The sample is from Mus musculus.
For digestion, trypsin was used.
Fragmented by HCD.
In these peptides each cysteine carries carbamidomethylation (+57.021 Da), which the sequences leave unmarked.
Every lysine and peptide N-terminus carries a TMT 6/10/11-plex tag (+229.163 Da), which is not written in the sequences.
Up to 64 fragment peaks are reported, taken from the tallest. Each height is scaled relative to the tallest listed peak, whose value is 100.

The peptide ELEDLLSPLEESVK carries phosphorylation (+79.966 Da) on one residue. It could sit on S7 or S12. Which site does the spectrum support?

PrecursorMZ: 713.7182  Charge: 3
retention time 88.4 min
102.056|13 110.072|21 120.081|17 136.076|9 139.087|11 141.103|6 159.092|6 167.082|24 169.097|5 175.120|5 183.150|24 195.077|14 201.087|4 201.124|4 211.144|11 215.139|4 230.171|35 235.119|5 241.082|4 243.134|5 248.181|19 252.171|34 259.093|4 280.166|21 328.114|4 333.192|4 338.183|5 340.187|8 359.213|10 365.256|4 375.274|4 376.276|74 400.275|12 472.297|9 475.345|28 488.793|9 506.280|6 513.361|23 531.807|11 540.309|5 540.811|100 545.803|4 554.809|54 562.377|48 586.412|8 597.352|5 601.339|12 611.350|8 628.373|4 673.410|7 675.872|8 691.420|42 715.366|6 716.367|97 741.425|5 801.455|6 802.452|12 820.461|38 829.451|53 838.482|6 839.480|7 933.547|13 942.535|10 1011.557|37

The modified residue is S7: ELEDLLS(+79.97)PLEESVK. S7 accounts for y3 at 562.377, y4 at 691.420 and y5 at 820.461, which S12 cannot do.

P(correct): 0.99
Interpreted peaks:
| m/z | ion |
|---|---|
| 376.276 | y1 |
| 475.345 | y2 |
| 562.377 | y3 |
| 691.420 | y4 |
| 820.461 | y5 |
| 933.547 | y6 |
| 359.213 | b1 |
| 472.297 | b2 |
| 601.339 | b3 |
| 716.367 | b4 |
| 829.451 | b5 |
| 942.535 | b6 |
| 673.410 | y4-H2O |
| 802.452 | y5-H2O |
| 1011.557 | b7-H3PO4 |
| 801.455 | a5 |
| 183.150 | PL-CO internal |
| 211.144 | PL internal |
| 215.139 | LE-CO internal |
| 241.082 | EE-H2O internal |
| 243.134 | LE internal |
| 259.093 | EE internal |
| 340.187 | PLE internal |
| 102.056 | imm(E) |
| 230.171 | intact tag |